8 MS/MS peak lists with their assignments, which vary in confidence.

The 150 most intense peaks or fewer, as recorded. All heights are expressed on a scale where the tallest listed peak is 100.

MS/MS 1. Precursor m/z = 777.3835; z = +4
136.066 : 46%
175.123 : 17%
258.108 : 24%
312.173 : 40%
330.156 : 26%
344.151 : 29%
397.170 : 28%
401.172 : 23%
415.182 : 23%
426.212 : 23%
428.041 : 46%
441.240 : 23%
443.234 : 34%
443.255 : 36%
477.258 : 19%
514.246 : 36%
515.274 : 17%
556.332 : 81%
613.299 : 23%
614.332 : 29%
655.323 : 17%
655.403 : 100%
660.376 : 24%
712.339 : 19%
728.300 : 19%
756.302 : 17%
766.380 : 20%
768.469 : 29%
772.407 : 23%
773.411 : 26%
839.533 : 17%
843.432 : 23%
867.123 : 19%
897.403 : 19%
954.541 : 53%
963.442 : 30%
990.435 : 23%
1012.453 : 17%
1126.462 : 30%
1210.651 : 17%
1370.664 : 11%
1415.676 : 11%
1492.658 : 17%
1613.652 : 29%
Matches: {"SHWSEQ(deam)QQNNDNGSPTLEVDALVLNPGR": "25%", "SHWSEQQQNNDNGSPTLEVDALVLNPGR via the M+1 peak": "10%", "SHWSEQQQN(deam)NDNGSPTLEVDALVLNPGR": "10%", "SHWSEQQQNNDN(deam)GSPTLEVDALVLNPGR": "5%"}
Fragment ions (top candidate): 175.123 = y(1), 312.173 = y(3)-17, 415.182 = int. EVDA, 426.212 = y(4)-17, 441.240 = int. PTLE, 443.234 = y(4), 443.255 = int. TLEV, 556.332 = y(5), 655.403 = y(6), 728.300 = a(6), 756.302 = b(6), 768.469 = y(7), 954.541 = y(9), 1126.462 = b(9), 1613.652 = b(14)

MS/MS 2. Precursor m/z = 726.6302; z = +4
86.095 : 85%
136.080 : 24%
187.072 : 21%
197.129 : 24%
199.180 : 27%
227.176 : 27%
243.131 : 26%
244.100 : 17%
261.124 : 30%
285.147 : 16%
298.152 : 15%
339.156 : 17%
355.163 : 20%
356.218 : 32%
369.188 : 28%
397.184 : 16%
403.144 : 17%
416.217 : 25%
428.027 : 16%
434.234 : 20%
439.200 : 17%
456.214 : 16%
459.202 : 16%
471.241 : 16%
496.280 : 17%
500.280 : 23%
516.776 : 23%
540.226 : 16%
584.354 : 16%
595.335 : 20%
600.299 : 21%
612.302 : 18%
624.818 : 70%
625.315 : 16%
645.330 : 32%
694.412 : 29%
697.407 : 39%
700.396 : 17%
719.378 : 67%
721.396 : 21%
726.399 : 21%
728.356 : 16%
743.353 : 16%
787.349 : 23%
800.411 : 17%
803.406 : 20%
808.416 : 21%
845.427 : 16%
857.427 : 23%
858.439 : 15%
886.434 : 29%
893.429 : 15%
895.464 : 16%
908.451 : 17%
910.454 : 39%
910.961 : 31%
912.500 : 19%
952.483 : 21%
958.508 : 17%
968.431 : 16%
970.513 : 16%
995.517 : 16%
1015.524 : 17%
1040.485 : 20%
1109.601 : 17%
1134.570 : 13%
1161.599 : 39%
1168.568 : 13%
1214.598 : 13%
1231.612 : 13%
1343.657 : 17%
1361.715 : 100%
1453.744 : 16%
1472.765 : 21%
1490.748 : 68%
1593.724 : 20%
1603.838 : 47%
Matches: {"LIELVEESGISELEISEGEESVRISR via the M+1 peak": "90%"}
Fragment ions: 86.095 = imm L/I, 199.180 = a(2), 227.176 = b(2), 356.218 = b(3), 403.144 = int. EESG, 516.776 = y(9)(2+), 624.818 = y(11)(2+), 625.315 = y(11)(2+) isotope, 697.407 = b(6), 895.464 = b(8)-18, 910.454 = y(16)(2+), 910.961 = y(16)(2+) isotope, 952.483 = b(9)-18, 958.508 = y(8)-17, 970.513 = b(9), 995.517 = y(18)(2+), 1015.524 = y(9)-17, 1161.599 = y(10), 1231.612 = y(11)-17, 1361.715 = y(12), 1472.765 = y(13)-18, 1490.748 = y(13), 1603.838 = y(14)

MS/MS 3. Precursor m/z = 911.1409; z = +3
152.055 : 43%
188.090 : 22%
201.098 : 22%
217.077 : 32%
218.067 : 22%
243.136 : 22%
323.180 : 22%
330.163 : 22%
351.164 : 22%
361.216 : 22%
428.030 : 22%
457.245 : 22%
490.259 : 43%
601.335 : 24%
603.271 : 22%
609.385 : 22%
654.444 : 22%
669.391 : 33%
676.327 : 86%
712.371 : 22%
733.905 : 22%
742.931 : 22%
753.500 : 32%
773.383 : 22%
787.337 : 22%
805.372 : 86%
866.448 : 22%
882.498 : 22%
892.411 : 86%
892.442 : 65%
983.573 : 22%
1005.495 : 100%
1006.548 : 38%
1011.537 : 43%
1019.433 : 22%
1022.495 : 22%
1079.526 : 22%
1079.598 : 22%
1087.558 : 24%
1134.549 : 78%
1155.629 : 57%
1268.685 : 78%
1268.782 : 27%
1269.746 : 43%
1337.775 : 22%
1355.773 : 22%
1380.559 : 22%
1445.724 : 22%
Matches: {"(cam)-KLIELVEESGISELEISEGEESVR": "30%"}
Fragment ions: 243.136 = int. IE, 361.216 = y(3), 490.259 = y(4), 676.327 = y(6), 733.905 = b(13)-18(2+), 753.500 = b(6), 805.372 = y(7), 892.411 = y(8), 1005.495 = y(9), 1134.549 = y(10), 1155.629 = b(10), 1268.685 = b(11), 1355.773 = b(12)

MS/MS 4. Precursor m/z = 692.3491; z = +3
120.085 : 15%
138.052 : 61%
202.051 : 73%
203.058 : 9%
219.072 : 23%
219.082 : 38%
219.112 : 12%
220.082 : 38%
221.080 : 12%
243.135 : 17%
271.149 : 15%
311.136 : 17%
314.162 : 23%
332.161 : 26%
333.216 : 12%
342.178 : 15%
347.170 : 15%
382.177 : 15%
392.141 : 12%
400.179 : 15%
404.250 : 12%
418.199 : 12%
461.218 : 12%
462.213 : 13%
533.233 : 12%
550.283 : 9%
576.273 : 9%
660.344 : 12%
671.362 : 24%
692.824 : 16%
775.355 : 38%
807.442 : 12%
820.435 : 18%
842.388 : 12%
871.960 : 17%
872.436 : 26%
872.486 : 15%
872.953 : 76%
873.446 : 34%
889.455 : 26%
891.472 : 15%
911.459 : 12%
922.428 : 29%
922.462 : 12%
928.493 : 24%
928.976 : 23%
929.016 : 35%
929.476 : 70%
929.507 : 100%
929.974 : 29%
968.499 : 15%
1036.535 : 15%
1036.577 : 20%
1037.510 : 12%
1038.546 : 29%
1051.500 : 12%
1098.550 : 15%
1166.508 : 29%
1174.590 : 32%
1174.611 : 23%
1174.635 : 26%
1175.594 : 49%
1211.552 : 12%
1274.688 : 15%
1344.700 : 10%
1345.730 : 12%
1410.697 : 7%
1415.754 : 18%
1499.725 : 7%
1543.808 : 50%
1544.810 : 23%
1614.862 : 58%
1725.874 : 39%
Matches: {"AM(ox)IEAGAAAVHFEDQ(deam)LASVK": "20%", "AM(ox)IEAGAAAVHFEDQLASVK via the M+1 peak": "20%"}
A deamidated peptide is hard to tell from a heavier isotope of the unmodified one.
Fragment ions (top candidate): 219.082 = b(2), 332.161 = b(3), 333.216 = y(3), 404.250 = y(4), 461.218 = b(4), 872.436 = y(17)(2+), 928.976 = y(18)(2+), 1037.510 = y(9), 1174.590 = y(10), 1344.700 = y(12), 1543.808 = y(15), 1544.810 = y(15) isotope, 1725.874 = y(17)-18

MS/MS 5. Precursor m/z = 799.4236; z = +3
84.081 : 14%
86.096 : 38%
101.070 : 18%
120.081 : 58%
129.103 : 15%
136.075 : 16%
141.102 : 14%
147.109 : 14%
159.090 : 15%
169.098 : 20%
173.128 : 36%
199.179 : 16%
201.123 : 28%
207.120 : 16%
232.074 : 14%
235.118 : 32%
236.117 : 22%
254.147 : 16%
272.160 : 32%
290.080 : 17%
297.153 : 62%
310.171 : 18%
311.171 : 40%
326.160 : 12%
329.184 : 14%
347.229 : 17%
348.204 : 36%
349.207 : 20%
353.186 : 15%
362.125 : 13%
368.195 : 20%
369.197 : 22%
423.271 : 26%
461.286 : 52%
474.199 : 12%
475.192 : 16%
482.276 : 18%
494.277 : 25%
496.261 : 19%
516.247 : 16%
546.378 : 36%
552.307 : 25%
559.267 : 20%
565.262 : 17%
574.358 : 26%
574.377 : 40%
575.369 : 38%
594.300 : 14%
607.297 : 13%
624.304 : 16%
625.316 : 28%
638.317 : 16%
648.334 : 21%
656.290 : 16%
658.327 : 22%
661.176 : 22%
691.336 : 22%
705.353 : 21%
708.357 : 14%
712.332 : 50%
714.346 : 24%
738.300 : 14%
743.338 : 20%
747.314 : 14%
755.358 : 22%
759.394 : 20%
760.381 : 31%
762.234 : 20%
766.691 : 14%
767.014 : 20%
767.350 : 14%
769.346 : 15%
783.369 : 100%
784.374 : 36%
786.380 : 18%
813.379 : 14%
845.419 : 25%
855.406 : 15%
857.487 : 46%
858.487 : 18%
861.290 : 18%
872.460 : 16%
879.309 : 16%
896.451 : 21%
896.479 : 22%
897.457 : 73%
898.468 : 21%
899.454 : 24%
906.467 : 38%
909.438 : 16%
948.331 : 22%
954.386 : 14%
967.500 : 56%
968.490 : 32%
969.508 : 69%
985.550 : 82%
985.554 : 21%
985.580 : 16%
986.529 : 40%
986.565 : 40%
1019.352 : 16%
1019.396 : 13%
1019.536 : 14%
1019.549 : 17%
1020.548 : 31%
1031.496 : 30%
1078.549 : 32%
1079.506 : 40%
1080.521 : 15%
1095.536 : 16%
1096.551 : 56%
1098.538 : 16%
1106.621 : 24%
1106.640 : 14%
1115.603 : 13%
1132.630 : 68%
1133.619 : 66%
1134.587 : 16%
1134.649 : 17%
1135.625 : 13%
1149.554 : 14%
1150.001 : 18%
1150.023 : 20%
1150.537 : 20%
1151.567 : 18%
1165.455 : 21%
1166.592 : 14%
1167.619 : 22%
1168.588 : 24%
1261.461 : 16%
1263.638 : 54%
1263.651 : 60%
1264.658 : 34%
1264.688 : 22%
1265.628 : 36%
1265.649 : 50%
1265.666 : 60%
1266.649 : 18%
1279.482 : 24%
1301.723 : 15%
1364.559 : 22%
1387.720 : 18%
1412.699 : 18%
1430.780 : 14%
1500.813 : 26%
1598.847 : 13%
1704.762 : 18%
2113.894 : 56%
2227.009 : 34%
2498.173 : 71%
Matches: {"LLPHIPADQFPAQALAC(cam)ELYK via the M+1 peak": "90%"}
Fragment ions: 84.081 = imm K-17, 86.096 = imm L/I, 101.070 = imm Q, 120.081 = imm F, 129.103 = y(1)-18, 136.075 = imm Y, 199.179 = a(2), 297.153 = int. PAQ, 310.171 = y(2), 348.204 = int. LPH, 368.195 = int. PAQA, 461.286 = b(4), 474.199 = int. LAC(cam)E, 546.378 = a(5), 552.307 = y(4), 574.377 = b(5), 712.332 = y(5), 783.369 = y(6), 784.374 = y(6) isotope, 857.487 = b(8), 858.487 = b(8) isotope, 896.451 = y(7), 897.457 = y(7) isotope, 898.468 = y(7) 2nd isotope, 967.500 = y(8), 985.550 = b(9), 1095.536 = y(9), 1115.603 = b(10)-17, 1132.630 = b(10), 1149.554 = y(10)-17, 1166.592 = y(10), 1263.638 = y(11)

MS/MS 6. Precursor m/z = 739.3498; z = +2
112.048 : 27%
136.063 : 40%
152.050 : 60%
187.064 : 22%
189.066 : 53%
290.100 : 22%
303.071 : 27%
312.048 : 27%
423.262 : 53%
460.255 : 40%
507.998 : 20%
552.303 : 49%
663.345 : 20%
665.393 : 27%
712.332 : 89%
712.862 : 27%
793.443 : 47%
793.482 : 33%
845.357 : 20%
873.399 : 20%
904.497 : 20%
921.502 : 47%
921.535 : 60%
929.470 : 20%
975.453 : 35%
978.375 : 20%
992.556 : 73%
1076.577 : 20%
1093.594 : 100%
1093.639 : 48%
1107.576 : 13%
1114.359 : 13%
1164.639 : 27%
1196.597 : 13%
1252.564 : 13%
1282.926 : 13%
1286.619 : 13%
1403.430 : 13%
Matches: {"MT(ph)ATAQQLEYLK via the M+1 peak": "99%"}
Fragment ions: 423.262 = y(3), 552.303 = y(4), 665.393 = y(5), 793.443 = y(6), 904.497 = y(7)-17, 921.502 = y(7), 992.556 = y(8), 1076.577 = y(9)-17, 1093.594 = y(9), 1164.639 = y(10)

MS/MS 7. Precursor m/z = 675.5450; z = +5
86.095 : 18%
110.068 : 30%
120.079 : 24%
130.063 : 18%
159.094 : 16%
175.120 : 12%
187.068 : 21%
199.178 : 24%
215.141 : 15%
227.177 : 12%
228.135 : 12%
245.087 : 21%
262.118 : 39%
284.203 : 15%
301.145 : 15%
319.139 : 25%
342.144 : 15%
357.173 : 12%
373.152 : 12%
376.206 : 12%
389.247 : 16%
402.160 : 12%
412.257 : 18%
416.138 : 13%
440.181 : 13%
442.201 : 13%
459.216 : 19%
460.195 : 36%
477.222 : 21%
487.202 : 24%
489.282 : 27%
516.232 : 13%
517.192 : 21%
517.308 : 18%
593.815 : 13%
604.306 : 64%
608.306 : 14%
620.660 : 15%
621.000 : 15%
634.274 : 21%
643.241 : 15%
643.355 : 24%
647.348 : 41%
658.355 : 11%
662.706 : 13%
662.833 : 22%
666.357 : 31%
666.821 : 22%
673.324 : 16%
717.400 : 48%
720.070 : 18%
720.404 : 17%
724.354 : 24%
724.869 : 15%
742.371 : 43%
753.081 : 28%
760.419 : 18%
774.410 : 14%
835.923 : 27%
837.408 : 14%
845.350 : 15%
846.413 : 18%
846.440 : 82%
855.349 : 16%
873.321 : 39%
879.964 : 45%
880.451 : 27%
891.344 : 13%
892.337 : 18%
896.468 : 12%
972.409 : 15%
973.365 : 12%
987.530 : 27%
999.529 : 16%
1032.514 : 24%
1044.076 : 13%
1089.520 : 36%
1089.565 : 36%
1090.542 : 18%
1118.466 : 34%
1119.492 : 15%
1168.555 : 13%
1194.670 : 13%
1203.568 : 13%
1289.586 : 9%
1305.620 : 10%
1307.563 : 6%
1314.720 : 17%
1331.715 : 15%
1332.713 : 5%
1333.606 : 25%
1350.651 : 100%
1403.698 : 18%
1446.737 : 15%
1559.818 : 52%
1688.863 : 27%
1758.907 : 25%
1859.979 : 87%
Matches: {"DANDTGSTEVQVALLTAQIN(deam)HLQGHFAEHKK": "85%"}
Fragment ions: 86.095 = imm L/I, 120.079 = imm F, 187.068 = b(2), 412.257 = int. QVAL, 416.138 = b(4), 517.192 = b(5), 620.660 = y(16)(3+), 643.241 = b(7)-18, 658.355 = y(17)(3+), 666.357 = y(11)(2+), 835.923 = y(14)-17(2+), 873.321 = b(9)-18, 879.964 = y(15)(2+), 891.344 = b(9), 896.468 = y(7), 972.409 = b(10)-18, 973.365 = b(10)-17, 1090.542 = b(21)(2+), 1118.466 = b(11), 1194.670 = y(10), 1331.715 = y(11), 1332.713 = y(11) isotope, 1446.737 = y(12), 1559.818 = y(13), 1758.907 = y(15), 1859.979 = y(16)

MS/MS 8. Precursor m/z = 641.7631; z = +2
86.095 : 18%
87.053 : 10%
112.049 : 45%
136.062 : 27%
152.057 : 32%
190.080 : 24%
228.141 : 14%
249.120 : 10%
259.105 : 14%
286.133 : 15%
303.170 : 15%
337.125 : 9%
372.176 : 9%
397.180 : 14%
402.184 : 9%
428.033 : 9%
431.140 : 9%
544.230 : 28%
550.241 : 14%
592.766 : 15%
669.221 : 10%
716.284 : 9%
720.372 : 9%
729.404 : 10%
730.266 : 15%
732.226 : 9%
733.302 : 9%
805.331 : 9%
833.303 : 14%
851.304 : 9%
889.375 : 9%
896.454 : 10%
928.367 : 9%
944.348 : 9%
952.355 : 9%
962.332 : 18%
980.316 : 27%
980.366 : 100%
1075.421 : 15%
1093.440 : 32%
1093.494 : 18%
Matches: {"FTDGEN(deam)GEEING": "55%"}
Fragment ions: 86.095 = imm L/I, 190.080 = y(2), 249.120 = b(2), 303.170 = y(3), 372.176 = int. EEI, 431.140 = int. EN(deam)GE, 544.230 = y(5)-17, 716.284 = y(7)-17, 733.302 = y(7), 833.303 = b(8)-18, 851.304 = b(8), 952.355 = a(9), 962.332 = b(9)-18, 980.366 = b(9), 1075.421 = b(10)-18, 1093.440 = b(10)

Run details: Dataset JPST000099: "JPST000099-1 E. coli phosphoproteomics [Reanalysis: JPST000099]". Organism(s): Escherichia coli. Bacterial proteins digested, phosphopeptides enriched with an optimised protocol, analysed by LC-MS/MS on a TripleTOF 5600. The enzyme used for digestion was trypsin. Which instrument? TripleTOF 5600.